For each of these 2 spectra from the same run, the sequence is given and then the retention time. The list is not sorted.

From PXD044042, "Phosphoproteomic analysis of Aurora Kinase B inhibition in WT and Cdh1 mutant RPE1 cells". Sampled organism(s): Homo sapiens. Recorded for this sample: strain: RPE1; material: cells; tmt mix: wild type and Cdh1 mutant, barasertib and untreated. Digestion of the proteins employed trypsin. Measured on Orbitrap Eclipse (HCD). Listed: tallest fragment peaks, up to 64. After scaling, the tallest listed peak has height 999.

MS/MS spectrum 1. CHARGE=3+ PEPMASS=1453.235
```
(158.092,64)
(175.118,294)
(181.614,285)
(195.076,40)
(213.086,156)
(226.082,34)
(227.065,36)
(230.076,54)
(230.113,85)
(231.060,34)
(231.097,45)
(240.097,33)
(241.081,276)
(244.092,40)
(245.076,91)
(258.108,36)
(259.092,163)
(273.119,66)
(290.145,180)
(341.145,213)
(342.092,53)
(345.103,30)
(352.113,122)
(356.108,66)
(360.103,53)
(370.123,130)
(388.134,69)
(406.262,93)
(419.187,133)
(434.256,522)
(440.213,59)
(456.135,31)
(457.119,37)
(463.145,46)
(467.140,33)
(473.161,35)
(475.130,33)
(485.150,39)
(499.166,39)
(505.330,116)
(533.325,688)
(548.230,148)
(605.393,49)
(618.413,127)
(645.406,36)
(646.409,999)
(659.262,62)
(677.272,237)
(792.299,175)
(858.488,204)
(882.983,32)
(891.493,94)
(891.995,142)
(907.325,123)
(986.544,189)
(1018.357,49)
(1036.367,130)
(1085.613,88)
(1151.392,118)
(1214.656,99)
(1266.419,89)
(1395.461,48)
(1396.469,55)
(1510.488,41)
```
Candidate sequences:
- [TMTpro]-EVLPDQVEEEEENDDQEEEEEDEDDEDDEEEDR	0.99
Matched peaks: y1-NH3 at 158.09, y1 at 175.12, int PD at 213.09, int ED-H2O at 227.07, int ND at 230.08, int QE-CO at 230.11, int DD at 231.06, int EE-CO at 231.10, int QE-H2O at 240.10, int EE-H2O at 241.08, int DQ at 244.09, int ED at 245.08, int QE at 258.11, int EE at 259.09, y2-NH3 at 273.12, y2 at 290.15, int PDQ at 341.15, int DED-H2O at 342.09, int NDD at 345.10, int DED at 360.10, int EEE-H2O at 370.12, int EEE at 388.13, a1 at 406.26, y3 at 419.19, b1 at 434.26, int PDQV at 440.21, int NDDQ at 473.16, int DEDD at 475.13, a2 at 505.33, b2 at 533.33, y4 at 548.23, a3 at 618.41, b3 at 646.41, y5-H2O at 659.26, y5 at 677.27, y6 at 792.30, b5 at 858.49, y7 at 907.33, b6 at 986.54, y8-H2O at 1018.36, y8 at 1036.37, b7 at 1085.61, y9 at 1151.39, b8 at 1214.66, y10 at 1266.42, y11 at 1395.46, y11 iso1 at 1396.47, y12 at 1510.49
RT (min): 42.0

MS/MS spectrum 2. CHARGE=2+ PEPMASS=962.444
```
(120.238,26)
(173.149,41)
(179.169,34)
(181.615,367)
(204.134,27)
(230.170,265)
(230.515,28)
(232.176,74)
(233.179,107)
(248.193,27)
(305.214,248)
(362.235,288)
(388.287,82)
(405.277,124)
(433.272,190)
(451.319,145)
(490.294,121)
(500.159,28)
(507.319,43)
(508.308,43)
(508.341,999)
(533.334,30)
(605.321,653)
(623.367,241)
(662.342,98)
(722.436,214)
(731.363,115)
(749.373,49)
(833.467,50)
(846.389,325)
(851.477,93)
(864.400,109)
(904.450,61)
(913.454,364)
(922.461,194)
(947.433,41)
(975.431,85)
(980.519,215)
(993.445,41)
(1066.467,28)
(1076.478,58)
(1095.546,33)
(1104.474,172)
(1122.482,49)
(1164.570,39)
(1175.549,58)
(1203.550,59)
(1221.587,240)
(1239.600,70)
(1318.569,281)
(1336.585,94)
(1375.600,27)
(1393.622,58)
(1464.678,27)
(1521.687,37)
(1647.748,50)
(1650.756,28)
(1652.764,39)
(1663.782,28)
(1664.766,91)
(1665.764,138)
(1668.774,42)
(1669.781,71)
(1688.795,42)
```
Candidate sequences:
- [TMTpro]-GAGDGS[Phospho]DEEVDGK[TMTpro]	0.99
Matched peaks: tag ion at 305.21, b1 at 362.24, a2 at 405.28, b2 at 433.27, y1 at 451.32, b3 at 490.29, y2 at 508.34, b4 at 605.32, y3 at 623.37, b5 at 662.34, y4 at 722.44, b6-H3PO4 at 731.36, y5-H2O at 833.47, b7-H3PO4 at 846.39, y5 at 851.48, p-H3PO4++ at 913.45, b8-H3PO4 at 975.43, y6 at 980.52, y7 at 1095.55, b9-H3PO4 at 1104.47, y8-H3PO4 at 1164.57, b10-H3PO4 at 1203.55, y9-H3PO4 at 1221.59, b11-H3PO4 at 1318.57, b12-H3PO4 at 1375.60, y12-H3PO4 at 1464.68
RT (min): 13.2